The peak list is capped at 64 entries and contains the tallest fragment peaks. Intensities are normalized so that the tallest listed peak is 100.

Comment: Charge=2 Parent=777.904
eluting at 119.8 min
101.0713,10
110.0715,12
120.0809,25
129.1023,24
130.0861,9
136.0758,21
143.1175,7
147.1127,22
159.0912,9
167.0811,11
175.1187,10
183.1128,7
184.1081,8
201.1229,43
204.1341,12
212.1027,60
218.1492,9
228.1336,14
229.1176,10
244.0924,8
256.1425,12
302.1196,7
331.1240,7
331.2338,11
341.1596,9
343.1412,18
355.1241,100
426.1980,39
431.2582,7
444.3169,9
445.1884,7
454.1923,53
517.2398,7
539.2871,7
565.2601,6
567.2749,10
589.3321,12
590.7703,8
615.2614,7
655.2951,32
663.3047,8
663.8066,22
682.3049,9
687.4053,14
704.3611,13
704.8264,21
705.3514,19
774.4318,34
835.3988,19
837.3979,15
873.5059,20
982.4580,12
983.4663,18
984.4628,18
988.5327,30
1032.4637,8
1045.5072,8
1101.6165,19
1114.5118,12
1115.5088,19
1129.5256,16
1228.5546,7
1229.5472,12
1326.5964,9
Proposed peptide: [-17.0265]-QDQVLDVSGADILAK
Assignment confidence: 99%
Calculated monoisotopic mass: 1553.7937 Da | Matched intensity: 44% | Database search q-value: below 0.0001 | Neutral mass: 1553.793 Da
Labelled peaks: 101.0713 = imm Q; 129.1023 = y1-H2O; 130.0861 = y1-NH3; 147.1127 = y1; 201.1229 = y2-NH3; 218.1492 = y2; 244.0924 = int(GAD); 331.1240 = int(SGAD); 331.2338 = y3; 355.1241 = b3; 426.1980 = a4; 444.3169 = y4; 454.1923 = b4; 567.2749 = b5; 682.3049 = b6; 687.4053 = y7; 774.4318 = y8; 873.5059 = y9; 988.5327 = y10; 1101.6165 = y11
Probably co-isolated: DIPNMFMDSAGGLGK [z=2] - 204.1341 = y2; 229.1176 = b2; 431.2582 = y5; 589.3321 = y7; 704.3611 = y8; 835.3988 = y9

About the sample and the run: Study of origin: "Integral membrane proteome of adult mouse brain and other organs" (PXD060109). The sample was prepared from Mus musculus. Sample conditions: genotype: wild type; material: bladder; extract: integral membrane fraction (carbonate-extracted); time: adult. Protease used: trypsin.